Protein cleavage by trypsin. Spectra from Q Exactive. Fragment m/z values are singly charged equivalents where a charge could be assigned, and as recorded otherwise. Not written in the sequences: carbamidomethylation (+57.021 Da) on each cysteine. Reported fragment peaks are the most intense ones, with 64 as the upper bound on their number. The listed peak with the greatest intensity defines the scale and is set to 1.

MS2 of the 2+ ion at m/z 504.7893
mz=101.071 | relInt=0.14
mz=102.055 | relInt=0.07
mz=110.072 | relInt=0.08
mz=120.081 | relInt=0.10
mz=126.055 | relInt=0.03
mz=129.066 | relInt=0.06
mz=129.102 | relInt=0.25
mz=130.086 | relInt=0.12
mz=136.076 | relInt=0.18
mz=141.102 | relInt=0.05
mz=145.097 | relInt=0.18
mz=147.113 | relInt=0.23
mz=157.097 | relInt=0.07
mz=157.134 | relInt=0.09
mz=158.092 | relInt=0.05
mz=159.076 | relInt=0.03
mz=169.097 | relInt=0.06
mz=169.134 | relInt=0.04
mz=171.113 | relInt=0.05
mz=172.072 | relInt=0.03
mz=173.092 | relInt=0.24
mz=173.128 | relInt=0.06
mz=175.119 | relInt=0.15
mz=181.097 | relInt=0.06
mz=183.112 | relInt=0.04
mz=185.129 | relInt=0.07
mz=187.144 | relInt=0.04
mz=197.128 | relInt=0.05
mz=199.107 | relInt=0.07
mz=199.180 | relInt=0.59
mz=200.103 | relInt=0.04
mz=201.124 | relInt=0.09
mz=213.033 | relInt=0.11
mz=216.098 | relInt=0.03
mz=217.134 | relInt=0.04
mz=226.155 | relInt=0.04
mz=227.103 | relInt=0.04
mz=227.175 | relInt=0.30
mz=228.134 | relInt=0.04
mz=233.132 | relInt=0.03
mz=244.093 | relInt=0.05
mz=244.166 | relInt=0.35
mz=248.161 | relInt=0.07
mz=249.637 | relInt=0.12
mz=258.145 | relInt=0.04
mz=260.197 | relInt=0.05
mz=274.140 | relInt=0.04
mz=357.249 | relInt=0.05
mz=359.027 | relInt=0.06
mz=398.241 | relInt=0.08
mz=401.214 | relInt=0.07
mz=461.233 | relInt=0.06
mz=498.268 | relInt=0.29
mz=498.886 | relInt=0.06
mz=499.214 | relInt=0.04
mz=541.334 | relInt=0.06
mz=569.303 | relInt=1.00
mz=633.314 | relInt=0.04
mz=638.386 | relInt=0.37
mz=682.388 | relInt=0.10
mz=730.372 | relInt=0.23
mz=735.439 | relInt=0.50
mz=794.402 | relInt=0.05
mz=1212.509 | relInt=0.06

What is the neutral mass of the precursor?
Computed: 1007.564 Da. Method: (m/z − 1.00728) × 2.

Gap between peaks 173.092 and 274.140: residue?
The separation is 101.048, consistent with threonine (T) at residue mass 101.048.

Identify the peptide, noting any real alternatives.
1. TATPPPSPIK (0.99)

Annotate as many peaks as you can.
147.11 (y1), 260.20 (y2), 357.25 (y3), 541.33 (y5), 638.39 (y6), 735.44 (y7), 173.09 (b2), 274.14 (b3), 129.10 (y1-H2O), 130.09 (y1-NH3), 145.10 (a2)

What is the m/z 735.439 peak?
The peak at m/z 735.439 comes from y7, that is, the last 7 residues (PPPSPIK), charge 1+.

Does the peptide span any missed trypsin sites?
None.

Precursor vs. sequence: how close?
The calculated value is m/z 504.7898, and the resulting error is -1.1 ppm.